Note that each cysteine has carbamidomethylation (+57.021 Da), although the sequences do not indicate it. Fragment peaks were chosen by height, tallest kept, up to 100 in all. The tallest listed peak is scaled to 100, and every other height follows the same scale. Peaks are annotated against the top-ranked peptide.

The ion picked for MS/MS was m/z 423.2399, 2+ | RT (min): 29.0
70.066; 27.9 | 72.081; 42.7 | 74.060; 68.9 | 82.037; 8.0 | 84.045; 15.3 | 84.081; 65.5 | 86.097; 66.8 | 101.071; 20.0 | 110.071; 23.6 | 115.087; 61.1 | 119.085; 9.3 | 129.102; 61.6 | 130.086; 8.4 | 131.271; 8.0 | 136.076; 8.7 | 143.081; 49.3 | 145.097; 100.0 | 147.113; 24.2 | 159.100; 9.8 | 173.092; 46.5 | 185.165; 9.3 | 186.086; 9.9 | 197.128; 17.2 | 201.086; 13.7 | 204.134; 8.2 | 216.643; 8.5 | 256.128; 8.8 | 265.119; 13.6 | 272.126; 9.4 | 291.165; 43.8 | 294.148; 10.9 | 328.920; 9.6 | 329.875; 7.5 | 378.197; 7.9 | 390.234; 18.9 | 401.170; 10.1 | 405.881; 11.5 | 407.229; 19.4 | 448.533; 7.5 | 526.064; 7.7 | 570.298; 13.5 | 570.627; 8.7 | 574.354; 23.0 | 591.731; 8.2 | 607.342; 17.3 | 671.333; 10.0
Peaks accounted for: {"y1": 147.113, "y2": 204.134, "y3": 291.165, "y4": 390.234, "y6": 574.354, "b2": 143.081, "b3": 272.126, "y1-H2O": 129.102, "y1-NH3": 130.086, "a2": 115.087, "Imm-V": 72.081, "Imm-E-H2O": 84.045, "Imm-K-NH3": 84.081, "Imm-L/I": 86.097}
Candidate: AAEALVSGK (99%)
Modified residues: none
Formula: C36H64N10O13
Theoretical neutral mass: 844.4654 Da
Precursor error: -0.2 ppm
Protein: Diacylglycerol kinase (BATR1942_10310, A0ABN3ZDK4)
Position in protein: 111-119
Protein's organism: Bacillus atrophaeus
Observed mass: 844.465 Da

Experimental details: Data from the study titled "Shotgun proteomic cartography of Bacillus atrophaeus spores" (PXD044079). Material from Bacillus atrophaeus ATCC 9372 was analysed. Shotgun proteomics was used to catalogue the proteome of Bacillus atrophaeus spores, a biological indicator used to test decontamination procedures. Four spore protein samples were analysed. The protease used was trypsin. The mass spectrometer used for acquisition was Q Exactive HF.